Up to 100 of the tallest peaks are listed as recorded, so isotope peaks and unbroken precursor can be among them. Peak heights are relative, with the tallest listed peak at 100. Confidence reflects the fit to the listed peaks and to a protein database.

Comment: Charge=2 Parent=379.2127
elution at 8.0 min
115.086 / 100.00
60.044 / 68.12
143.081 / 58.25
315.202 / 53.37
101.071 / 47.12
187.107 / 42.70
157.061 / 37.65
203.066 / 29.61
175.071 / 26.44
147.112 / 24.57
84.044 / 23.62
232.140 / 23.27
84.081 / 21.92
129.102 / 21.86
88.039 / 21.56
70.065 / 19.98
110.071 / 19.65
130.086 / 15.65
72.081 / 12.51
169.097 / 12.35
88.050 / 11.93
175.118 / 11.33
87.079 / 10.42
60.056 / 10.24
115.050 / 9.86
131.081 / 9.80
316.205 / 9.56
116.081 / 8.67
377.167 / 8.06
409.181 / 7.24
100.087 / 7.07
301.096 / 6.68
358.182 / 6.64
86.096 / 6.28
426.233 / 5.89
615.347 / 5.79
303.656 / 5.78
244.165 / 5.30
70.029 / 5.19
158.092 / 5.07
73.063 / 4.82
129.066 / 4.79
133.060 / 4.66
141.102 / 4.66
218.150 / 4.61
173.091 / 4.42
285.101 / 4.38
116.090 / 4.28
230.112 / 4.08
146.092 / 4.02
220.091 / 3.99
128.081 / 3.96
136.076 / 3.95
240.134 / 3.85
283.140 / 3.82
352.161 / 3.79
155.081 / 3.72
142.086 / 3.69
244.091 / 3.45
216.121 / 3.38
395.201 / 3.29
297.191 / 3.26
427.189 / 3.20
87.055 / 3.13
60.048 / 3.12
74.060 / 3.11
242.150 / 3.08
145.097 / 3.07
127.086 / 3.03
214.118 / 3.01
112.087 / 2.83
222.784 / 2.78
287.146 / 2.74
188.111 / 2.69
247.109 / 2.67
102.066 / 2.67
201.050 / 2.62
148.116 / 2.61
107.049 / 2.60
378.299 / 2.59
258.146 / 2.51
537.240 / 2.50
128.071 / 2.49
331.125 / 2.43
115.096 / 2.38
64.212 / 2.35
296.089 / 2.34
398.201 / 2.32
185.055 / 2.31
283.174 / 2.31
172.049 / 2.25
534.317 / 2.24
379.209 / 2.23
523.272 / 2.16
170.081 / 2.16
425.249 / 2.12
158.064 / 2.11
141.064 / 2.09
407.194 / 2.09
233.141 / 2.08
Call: AAATQPAK [fairly high]
Formula: C32H56N10O11
Calculated mass: 756.4130 Da
Intensity explained: 42%
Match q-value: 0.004
Taxon: Homo sapiens
Precursor neutral mass: 756.411 Da
Order not shown by the fragments: T4-Q5
Identified fragments: imm. P at 70.065, imm. T at 74.060, imm. Q-NH3 at 84.044, imm. K-NH3 at 84.081, imm. Q at 101.071, a(2) at 115.086, a(2) isotope at 116.090, y(1)-H2O at 129.102, y(1)-NH3 at 130.086, b(2) at 143.081, y(1) at 147.112, y(1) isotope at 148.116, b(3) at 214.118, y(2) at 218.150, y(3)-H2O at 297.191, y(3) at 315.202, y(3) isotope at 316.205, int ATQP at 398.201, y(4)-H2O at 425.249, y(4)-NH3 at 426.233, y(6) at 615.347

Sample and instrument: Organisms in this study: Caenorhabditis elegans and Homo sapiens. Cleaved with trypsin. Precursors were fragmented using HCD; instrument: Q Exactive HF.